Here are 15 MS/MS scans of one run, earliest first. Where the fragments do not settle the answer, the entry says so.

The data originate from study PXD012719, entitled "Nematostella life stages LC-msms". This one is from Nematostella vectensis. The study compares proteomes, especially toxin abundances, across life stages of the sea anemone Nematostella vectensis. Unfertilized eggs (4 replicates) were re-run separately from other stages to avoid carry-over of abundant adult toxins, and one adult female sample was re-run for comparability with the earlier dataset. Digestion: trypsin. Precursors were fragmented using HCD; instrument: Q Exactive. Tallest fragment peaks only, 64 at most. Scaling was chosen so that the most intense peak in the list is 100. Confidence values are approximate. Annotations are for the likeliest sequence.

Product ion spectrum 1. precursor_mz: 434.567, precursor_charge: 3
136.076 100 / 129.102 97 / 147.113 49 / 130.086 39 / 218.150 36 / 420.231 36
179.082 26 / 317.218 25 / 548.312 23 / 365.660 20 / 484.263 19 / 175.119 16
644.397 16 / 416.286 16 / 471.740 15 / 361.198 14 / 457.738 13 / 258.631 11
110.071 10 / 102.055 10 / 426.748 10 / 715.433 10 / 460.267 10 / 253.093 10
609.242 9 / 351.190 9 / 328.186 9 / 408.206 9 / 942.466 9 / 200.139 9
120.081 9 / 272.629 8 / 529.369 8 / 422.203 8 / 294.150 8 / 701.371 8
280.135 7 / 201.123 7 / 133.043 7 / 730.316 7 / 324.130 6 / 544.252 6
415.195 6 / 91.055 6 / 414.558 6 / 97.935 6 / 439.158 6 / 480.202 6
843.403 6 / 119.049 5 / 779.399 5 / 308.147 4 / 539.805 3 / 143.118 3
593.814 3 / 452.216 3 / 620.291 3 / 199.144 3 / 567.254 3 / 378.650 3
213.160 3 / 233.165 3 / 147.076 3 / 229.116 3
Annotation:
y(1) +K: 147.113
y(2) +A: 218.150
y(3) +V: 317.218
y(4) +V: 416.286
y(5) +I: 529.369
y(6) +D: 644.397
y(7) +A: 715.433
y(8)++ +H: 426.748
y(9)++ +D: 484.263
y(10)++ +K: 548.312
y(1)-H2O: 129.102
y(1)-NH3: 130.086
y(2)-H2O: 200.139
y(2)-NH3: 201.123
b(6)-NH3++: 378.650
a(1): 179.082
a(3): 422.203
internal VV: 199.144
internal IV: 213.160
internal DI: 229.116
internal DH: 253.093
internal DHA: 324.130
internal DIV: 328.186
internal DHAD: 439.158
imm H: 110.071
imm Y: 136.076
Ranking:
- [Carbamyl]-YKDHADIVVAK: 80%
Measured neutral mass: 1300.679 Da

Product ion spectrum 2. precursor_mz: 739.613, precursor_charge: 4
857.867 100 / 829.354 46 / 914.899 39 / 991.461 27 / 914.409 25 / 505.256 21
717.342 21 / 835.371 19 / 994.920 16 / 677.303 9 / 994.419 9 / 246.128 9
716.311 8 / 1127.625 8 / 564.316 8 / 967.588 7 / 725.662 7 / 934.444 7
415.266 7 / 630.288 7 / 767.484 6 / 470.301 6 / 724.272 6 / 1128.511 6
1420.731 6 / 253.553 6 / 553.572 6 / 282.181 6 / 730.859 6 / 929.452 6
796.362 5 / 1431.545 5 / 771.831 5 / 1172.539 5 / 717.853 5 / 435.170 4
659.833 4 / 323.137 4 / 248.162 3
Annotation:
y(4): 505.256
y(6) +GD: 677.303
y(8) +SA: 835.371
y(9) +V: 934.444
y(10) +G: 991.461
y(11) +H: 1128.511
y(12)++ +M: 630.288
y(14)++ +GD: 716.311
y(16)++ +PE: 829.354
y(17)++ +G: 857.867
y(18)++ +I: 914.409
y(19)++ +C[Carbamidomethyl]: 994.419
b(4): 415.266
b(8): 767.484
b(10) +SL: 967.588
b(11) +C[Carbamidomethyl]: 1127.625
b(11)++: 564.316
y(15)-H2O++: 771.831
internal PIA: 282.181
y(19)++ isotope: 994.920
Ranking:
- KTGKPIAASLC[Carbamidomethyl]IGPEGDMHGVSAGDC[Carbamidomethyl]AVR picked at isotope +1: 99%
Protein: Hcy-binding domain-containing protein (NEMVEDRAFT_v1g236455, A7RLS1)
Protein's organism: Nematostella vectensis
Measured neutral mass: 2954.423 Da (M+1 peak)
Order not shown by the fragments: K1-K4, P5-A8, S9-L10, P14-E15, G16-D17, S22-A23, G24-D25, C26-R29

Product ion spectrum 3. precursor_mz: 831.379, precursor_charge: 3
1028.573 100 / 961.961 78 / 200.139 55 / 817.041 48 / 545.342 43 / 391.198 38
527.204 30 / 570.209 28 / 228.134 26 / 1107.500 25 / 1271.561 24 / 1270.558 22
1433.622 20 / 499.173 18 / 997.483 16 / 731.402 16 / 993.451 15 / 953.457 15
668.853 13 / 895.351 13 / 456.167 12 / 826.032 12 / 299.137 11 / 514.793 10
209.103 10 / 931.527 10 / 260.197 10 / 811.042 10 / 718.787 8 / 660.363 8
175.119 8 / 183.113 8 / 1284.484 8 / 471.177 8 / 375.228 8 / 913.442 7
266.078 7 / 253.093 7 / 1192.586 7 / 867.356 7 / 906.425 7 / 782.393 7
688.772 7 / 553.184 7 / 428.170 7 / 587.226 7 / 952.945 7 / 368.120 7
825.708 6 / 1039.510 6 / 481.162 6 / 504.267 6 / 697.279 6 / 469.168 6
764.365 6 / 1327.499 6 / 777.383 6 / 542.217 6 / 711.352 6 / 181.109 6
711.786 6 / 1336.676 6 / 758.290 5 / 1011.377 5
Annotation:
y(1) +R: 175.119
y(5): 545.342
y(6) +D: 660.363
y(7) +A: 731.402
y(9) +TV: 931.527
y(10) +P: 1028.573
y(10)++: 514.793
y(13)++ +GNH: 668.853
y(17)++: 913.442
y(18)++ +P: 961.961
y(19)++ +A: 997.483
b(4): 499.173
b(5) +A: 570.209
b(12): 1327.499
y(18)-H2O++: 952.945
y(18)-NH3++: 953.457
b(4)-H2O: 481.162
a(4): 471.177
a(5): 542.217
prec-NH3+++: 825.708
internal HA-CO: 181.109
internal HA: 209.103
internal PGWMD: 587.226
Ranking:
- [Carbamyl]-C[Carbamidomethyl]GTHAPGWMDGNHPTVADGIVTR: 65%
Measured neutral mass: 2491.115 Da

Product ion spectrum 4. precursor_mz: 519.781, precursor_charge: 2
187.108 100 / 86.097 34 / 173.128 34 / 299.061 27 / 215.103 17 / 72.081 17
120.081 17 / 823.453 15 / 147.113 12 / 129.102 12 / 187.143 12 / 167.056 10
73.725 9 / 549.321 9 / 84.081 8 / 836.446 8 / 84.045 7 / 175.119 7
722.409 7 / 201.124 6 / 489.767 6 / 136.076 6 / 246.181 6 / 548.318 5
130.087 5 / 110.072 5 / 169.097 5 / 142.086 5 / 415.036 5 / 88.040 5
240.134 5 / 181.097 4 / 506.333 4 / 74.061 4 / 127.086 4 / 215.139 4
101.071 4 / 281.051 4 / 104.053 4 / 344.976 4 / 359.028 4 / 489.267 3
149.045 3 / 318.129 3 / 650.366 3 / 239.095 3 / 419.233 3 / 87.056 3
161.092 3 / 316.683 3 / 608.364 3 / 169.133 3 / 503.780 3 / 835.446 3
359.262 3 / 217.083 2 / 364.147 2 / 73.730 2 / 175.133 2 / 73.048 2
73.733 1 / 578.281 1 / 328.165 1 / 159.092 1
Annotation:
y(1) +K: 147.113
y(2) +V: 246.181
y(3) +L: 359.262
y(4) +F: 506.333
y(6) +SE: 722.409
y(7) +T: 823.453
b(2) +DV: 215.103
y(1)-H2O: 129.102
y(1)-NH3: 130.087
a(1): 88.040
a(2): 187.108
internal VT-CO: 173.128
internal VT: 201.124
internal SE: 217.083
internal TSE: 318.129
internal SEF: 364.147
internal EFLV: 489.267
imm V: 72.081
imm T: 74.061
imm E-H2O: 84.045
imm K-NH3: 84.081
imm L/I: 86.097
imm F: 120.081
Ranking:
- DVTSEFLVK picked at isotope +1: 99%
Protein: SWIRM domain-containing protein (NEMVEDRAFT_v1g105193, A7S5A0)
Protein's organism: Nematostella vectensis
Measured neutral mass: 1037.547 Da (M+1 peak)
Order not shown by the fragments: D1-V2, S4-E5

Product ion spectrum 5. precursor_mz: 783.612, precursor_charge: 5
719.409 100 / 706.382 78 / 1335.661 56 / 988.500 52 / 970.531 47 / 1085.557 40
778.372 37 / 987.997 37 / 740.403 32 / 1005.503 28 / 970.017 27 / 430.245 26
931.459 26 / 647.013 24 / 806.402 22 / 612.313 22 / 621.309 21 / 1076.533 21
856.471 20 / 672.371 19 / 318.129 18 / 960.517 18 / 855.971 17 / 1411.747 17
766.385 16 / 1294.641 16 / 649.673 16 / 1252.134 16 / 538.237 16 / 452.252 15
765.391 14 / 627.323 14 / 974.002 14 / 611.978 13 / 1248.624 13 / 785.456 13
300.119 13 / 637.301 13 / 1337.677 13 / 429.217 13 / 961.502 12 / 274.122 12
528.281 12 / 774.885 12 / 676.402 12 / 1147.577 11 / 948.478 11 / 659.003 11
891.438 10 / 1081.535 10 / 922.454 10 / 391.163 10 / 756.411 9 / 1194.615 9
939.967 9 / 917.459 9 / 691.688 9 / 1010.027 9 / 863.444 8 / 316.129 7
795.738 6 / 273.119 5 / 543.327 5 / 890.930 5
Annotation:
y(9): 960.517
y(13): 1411.747
y(13)++: 706.382
y(16)++ +SIV: 855.971
y(18)++ +PM: 970.017
y(18)+++: 647.013
b(16)++: 931.459
b(16)+++: 621.309
b(17)++ +I: 987.997
b(17)+++: 659.003
y(18)-NH3++: 961.502
b(16)-H2O++: 922.454
internal IPMS: 429.217
internal PPEK: 452.252
internal PMSIV: 528.281
y(16)++ isotope: 856.471
b(17)++ isotope: 988.500
Ranking:
- RTIVGSVSEFC[Carbamidomethyl]LHHTHIPMSIVPPEKPDGLGFINK picked at isotope +1: 60%
Measured neutral mass: 3913.024 Da (M+1 peak)

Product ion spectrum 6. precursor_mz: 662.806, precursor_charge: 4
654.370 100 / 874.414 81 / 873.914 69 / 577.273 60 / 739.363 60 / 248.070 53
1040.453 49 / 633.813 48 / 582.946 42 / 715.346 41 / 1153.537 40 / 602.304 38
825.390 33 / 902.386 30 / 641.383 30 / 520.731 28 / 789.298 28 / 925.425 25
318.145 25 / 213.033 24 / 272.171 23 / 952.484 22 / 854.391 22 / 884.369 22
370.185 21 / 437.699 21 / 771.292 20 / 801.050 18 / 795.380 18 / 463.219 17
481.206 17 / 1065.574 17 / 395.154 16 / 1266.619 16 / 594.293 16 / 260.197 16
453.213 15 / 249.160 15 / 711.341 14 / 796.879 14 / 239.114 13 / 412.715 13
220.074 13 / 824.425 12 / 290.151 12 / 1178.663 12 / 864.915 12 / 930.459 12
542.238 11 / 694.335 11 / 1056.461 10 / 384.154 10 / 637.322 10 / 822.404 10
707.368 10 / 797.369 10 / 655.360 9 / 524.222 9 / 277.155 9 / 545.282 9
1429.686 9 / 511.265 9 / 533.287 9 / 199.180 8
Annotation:
y(2) +PR: 272.171
y(4) +SW: 545.282
y(5) +G: 602.304
y(6) +H: 739.363
y(6)++: 370.185
y(7) +D: 854.391
y(8) +A: 925.425
y(8)++: 463.219
y(9) +D: 1040.453
y(9)++: 520.731
y(10) +L: 1153.537
y(10)++: 577.273
y(11) +L: 1266.619
y(11)++: 633.813
y(12) +Y: 1429.686
y(12)++: 715.346
y(13)++ +Y: 796.879
y(14)++ +G: 825.390
y(15)++ +P: 873.914
y(15)+++: 582.946
y(16)++ +L: 930.459
y(21)+++: 801.050
b(2) +SC[Carbamidomethyl]: 248.070
b(7): 789.298
b(7)++: 395.154
b(8) +L: 902.386
b(10) +PG: 1056.461
y(15)-H2O++: 864.915
b(7)-H2O: 771.292
b(8)-H2O: 884.369
a(2): 220.074
internal TH: 239.114
internal YL-CO: 249.160
internal YL: 277.155
internal PGY: 318.145
internal GYY: 384.154
internal PGYY: 481.206
internal PGYYL: 594.293
y(15)++ isotope: 874.414
Ranking:
- SC[Carbamidomethyl]MATHTLPGYYLLDADHGSWPR: 75%
Measured neutral mass: 2647.195 Da

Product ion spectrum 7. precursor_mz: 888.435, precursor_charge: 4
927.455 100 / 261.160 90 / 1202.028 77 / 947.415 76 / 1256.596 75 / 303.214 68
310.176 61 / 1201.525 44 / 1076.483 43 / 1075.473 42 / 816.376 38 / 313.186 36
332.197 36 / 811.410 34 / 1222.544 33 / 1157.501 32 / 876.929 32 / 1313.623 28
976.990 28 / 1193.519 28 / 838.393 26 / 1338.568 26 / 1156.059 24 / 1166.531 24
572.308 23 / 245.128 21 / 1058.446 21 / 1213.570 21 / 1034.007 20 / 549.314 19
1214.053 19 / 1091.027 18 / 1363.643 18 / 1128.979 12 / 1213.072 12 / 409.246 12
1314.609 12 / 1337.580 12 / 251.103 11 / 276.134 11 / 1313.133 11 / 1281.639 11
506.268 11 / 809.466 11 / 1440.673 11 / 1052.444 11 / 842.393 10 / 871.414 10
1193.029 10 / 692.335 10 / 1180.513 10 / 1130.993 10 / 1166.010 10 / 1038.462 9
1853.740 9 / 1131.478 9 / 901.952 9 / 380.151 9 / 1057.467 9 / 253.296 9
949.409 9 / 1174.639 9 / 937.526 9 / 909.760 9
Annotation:
y(2) +KR: 303.214
y(14)++: 811.410
y(15)++ +M: 876.929
y(16)++ +T: 927.455
y(17)++ +V: 976.990
y(18)++ +N: 1034.007
y(19)++ +N: 1091.027
y(21)++ +DE: 1213.072
y(22)++ +S: 1256.596
y(23)++ +I: 1313.133
y(24)++ +T: 1363.643
b(3) +ALQ: 313.186
b(24)++: 1313.623
b(6)-H2O: 692.335
y(21)++ isotope: 1213.570
Ranking:
- ALQFSYLTISDENNVTMTTRPSGVC[Carbamidomethyl]MLTDKR picked at isotope +2: 90%
Protein: Uncharacterized protein (NEMVEDRAFT_v1g241481, A7RY46)
Protein's organism: Nematostella vectensis
Measured neutral mass: 3549.711 Da (M+2 peak)
Order not shown by the fragments: A1-Q3, F4-L7, D11-E12, T18-V24, C25-D29, K30-R31

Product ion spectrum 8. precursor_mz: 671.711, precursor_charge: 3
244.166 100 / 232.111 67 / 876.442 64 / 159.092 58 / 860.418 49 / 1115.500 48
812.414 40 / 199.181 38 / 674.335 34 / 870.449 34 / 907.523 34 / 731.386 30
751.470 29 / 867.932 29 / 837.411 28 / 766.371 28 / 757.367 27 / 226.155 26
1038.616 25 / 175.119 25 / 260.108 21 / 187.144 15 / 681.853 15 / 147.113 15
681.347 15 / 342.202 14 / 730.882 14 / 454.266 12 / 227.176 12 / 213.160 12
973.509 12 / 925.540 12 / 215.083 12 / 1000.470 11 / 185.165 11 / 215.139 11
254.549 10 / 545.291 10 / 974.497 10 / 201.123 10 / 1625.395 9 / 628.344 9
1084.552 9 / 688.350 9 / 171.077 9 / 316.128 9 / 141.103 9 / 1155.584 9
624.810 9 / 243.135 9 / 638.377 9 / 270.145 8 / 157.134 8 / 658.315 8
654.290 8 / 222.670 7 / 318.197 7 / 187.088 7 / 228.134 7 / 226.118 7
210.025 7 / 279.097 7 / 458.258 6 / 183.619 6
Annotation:
y(1) +K: 147.113
y(2) +P: 244.166
y(4) +VD: 458.258
y(5) +S: 545.291
y(6) +E: 674.335
y(7) +W: 860.418
y(8) +I: 973.509
b(9): 925.540
b(10) +L: 1038.616
y(2)-H2O: 226.155
b(3)-H2O: 270.145
b(9)-H2O: 907.523
b(9)-H2O++: 454.266
imm W: 159.092
Ranking:
- SSLPKPTLTLIWESVDPK picked at isotope +2: 90%
Protein: Sorting nexin-8 (NEMVEDRAFT_v1g248001, A7SXR2)
Protein's organism: Nematostella vectensis
Measured neutral mass: 2012.111 Da (M+2 peak)
Order not shown by the fragments: S1-T9, V15-D16

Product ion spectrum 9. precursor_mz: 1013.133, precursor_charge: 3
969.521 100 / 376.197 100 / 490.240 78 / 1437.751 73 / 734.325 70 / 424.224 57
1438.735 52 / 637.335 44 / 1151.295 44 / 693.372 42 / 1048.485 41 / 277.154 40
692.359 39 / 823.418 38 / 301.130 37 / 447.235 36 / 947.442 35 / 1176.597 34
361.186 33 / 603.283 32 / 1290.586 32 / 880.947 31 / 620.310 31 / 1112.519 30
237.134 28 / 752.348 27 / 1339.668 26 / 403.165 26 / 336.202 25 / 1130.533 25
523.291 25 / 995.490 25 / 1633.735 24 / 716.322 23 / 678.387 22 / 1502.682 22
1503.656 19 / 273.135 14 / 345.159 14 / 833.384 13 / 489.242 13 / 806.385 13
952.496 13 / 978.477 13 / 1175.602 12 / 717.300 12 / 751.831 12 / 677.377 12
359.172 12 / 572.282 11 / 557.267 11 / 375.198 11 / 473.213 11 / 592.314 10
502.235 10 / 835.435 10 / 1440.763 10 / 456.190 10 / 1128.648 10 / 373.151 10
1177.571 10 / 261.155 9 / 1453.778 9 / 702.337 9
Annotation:
y(2) +NK: 261.155
y(3) +N: 375.198
y(4) +N: 489.242
y(5) +N: 603.283
y(6) +M: 734.325
y(7) +V: 833.384
y(8) +N: 947.442
y(9) +T: 1048.485
y(11) +NQ: 1290.586
y(12)++ +L: 702.337
b(2) +VH: 237.134
b(3) +V: 336.202
b(10): 1130.533
b(12)++ +WD: 716.322
b(13) +A: 1502.682
b(13)++: 751.831
b(14) +M: 1633.735
y(6)-NH3: 717.300
b(10)-H2O: 1112.519
internal NVM: 345.159
internal MLN: 359.172
internal WDA: 373.151
Ranking:
- VHVFC[Carbamidomethyl]EGSTIWDAMLNQTNVMNNNNK picked at isotope +1: 99%
Protein: Poly [ADP-ribose] polymerase (NEMVEDRAFT_v1g161451, A7RQ13)
Protein's organism: Nematostella vectensis
Measured neutral mass: 3036.377 Da (M+1 peak)
Order not shown by the fragments: V1-H2, F4-I10, W11-D12, N16-Q17, N25-K26

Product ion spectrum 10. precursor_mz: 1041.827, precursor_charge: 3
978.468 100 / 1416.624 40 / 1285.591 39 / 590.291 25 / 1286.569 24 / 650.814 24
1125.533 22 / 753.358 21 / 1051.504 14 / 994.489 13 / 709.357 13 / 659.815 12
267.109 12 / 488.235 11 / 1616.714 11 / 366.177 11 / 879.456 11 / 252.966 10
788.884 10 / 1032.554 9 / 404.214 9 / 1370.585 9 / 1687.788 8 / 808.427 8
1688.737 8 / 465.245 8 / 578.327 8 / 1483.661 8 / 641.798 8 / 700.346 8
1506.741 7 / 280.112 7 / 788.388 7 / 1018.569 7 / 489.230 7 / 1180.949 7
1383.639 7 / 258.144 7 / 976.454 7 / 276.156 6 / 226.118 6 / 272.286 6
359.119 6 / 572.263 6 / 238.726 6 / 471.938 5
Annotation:
y(2) +EK: 276.156
y(3) +Q: 404.214
y(4) +W: 590.291
y(5) +Y: 753.358
y(7) +PQ: 978.468
y(8) +F: 1125.533
y(10) +MC[Carbamidomethyl]: 1416.624
y(12) +SL: 1616.714
y(13) +A: 1687.788
b(2) +EH: 267.109
b(3) +V: 366.177
b(4) +V: 465.245
b(5) +I: 578.327
b(7) +TE: 808.427
b(8) +A: 879.456
b(9) +D: 994.489
b(10) +G: 1051.504
b(15): 1506.741
y(2)-H2O: 258.144
b(13)-H2O++: 659.815
b(14)-H2O++: 709.357
b(16)-H2O++: 788.388
internal PQ: 226.118
b(16)-H2O++ isotope: 788.884
Ranking:
- EHVVITEADGPSTVASLMC[Carbamidomethyl]FPQYWQEK picked at isotope +1: 99%
Protein: Pyridoxal-dependent decarboxylase domain-containing protein 1 (NEMVEDRAFT_v1g222446, A7T539)
Protein's organism: Nematostella vectensis
Measured neutral mass: 3122.459 Da (M+1 peak)
Order not shown by the fragments: E1-H2, T6-E7, P11-V14, S16-L17, M18-C19, P21-Q22, E26-K27

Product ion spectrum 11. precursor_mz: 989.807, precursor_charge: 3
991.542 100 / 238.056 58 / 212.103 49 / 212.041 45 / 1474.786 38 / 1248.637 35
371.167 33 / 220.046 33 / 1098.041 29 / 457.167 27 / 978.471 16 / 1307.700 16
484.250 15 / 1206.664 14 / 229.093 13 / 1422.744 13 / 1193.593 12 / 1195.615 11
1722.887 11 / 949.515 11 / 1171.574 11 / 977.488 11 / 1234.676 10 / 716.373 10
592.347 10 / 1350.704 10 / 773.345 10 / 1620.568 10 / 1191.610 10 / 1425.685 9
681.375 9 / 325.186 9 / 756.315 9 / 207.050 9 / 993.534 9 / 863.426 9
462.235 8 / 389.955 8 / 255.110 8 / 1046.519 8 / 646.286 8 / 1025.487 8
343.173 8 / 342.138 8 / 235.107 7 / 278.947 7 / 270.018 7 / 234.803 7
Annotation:
y(5): 716.373
y(7) +NF: 977.488
y(9) +TI: 1191.610
y(10) +G: 1248.637
y(19)++: 1098.041
y(20)++ +F: 1171.574
b(2) +PN: 212.103
b(3) +L: 325.186
b(7): 773.345
b(7)-NH3: 756.315
internal PNFTAD: 646.286
Ranking:
- PNLGDEFPNFTADSTIGTINFH[Carbamidomethyl]DFIK: 35%
Measured neutral mass: 2966.399 Da

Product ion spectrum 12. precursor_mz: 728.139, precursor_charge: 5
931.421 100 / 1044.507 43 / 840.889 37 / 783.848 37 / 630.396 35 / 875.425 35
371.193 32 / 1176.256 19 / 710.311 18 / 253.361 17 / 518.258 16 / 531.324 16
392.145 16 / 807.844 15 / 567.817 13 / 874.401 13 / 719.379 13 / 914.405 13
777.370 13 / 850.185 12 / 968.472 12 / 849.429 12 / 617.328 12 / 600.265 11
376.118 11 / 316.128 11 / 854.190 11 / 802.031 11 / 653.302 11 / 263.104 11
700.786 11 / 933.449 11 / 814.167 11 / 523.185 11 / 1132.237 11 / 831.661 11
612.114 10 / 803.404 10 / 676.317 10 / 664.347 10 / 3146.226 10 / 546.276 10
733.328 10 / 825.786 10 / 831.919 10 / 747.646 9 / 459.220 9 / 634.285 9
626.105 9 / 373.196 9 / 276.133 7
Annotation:
y(7): 874.401
y(8) +G: 931.421
y(9) +I: 1044.507
y(12)++ +DEM: 710.311
y(13)++ +F: 783.848
b(3) +IEQ: 371.193
b(4) +F: 518.258
b(5) +V: 617.328
b(13)++: 777.370
y(8)-NH3: 914.405
internal DEM: 376.118
internal FDE: 392.145
internal FDEM: 523.185
Ranking:
- IEQFVIC[Carbamidomethyl]SPHDNISWEIFDEMIGNAEEFHK picked at isotope +2: 90%
Protein: serine--tRNA ligase (NEMVEDRAFT_v1g239510, A7RN37)
Protein's organism: Nematostella vectensis
Measured neutral mass: 3635.659 Da (M+2 peak)
Order not shown by the fragments: I1-Q3, I6-I13, S14-I17, D19-M21, N24-K30

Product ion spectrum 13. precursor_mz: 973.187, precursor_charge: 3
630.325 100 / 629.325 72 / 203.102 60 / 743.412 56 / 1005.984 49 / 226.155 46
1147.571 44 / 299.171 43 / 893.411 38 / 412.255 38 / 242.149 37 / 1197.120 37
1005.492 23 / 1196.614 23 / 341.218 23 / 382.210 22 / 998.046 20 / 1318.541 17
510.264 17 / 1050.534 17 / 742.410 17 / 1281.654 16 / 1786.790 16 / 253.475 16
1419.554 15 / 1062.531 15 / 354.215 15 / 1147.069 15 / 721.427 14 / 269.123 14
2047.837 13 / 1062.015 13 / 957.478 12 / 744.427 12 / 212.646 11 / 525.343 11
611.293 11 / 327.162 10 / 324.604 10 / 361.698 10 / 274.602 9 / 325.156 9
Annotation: no ion series assigned
Ranking: unknown
Measured neutral mass: 2916.539 Da

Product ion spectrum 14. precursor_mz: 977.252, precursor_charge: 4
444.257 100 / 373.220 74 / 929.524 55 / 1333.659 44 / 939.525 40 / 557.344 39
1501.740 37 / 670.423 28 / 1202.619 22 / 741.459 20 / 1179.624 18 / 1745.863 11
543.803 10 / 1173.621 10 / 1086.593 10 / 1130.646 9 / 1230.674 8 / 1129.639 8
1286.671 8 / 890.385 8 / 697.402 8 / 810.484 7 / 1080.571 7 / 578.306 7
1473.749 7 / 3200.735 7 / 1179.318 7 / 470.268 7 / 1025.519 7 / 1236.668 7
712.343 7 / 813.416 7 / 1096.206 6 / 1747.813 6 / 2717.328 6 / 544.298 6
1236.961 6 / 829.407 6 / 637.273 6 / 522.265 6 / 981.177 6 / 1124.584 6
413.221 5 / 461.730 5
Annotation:
y(3) +PTR: 373.220
y(4) +A: 444.257
y(5) +L: 557.344
y(6) +L: 670.423
y(7) +A: 741.459
y(9) +GM: 929.524
y(11) +SL: 1129.639
y(12) +T: 1230.674
y(21)++: 1080.571
y(23)++ +PF: 1202.619
y(25)++ +PA: 1286.671
b(7): 697.402
b(8) +L: 810.484
b(9) +E: 939.525
b(9)++: 470.268
b(10) +F: 1086.593
b(10)++: 543.803
b(11) +S: 1173.621
b(12) +C[Carbamidomethyl]: 1333.659
b(14) +PA: 1501.740
b(16) +PF: 1745.863
b(11)-H2O++: 578.306
a(14): 1473.749
internal PAPF: 413.221
y(11) isotope: 1130.646
Ranking:
- RVIEAAGLEFSC[Carbamidomethyl]PAPFPTTQGVQSMTSLGMALLAPTR picked at isotope +1: 90%
Protein: Trifunctional purine biosynthetic protein adenosine-3 (NEMVEDRAFT_v1g114087, A7SD96)
Protein's organism: Nematostella vectensis
Measured neutral mass: 3904.979 Da (M+1 peak)
Order not shown by the fragments: R1-G7, P13-A14, P15-F16, P17-M25, S27-L28, G29-M30, P35-R37

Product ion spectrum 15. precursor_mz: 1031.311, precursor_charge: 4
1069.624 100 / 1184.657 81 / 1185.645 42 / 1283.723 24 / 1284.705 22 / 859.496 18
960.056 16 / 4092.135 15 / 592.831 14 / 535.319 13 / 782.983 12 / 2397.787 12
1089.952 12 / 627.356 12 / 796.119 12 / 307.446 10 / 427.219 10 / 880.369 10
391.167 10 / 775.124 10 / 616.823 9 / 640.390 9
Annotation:
y(7): 859.496
y(9) +PL: 1069.624
y(9)++: 535.319
y(10) +D: 1184.657
y(10)++: 592.831
y(11) +V: 1283.723
b(11)++: 627.356
b(18)++: 960.056
b(18)+++: 640.390
internal MGTT: 391.167
internal DPLT: 427.219
Ranking:
- DLLEDKLANKIPVVSVIAIMGTTEESAVDPLTDILELR picked at isotope +1: 60%
Measured neutral mass: 4121.215 Da (M+1 peak)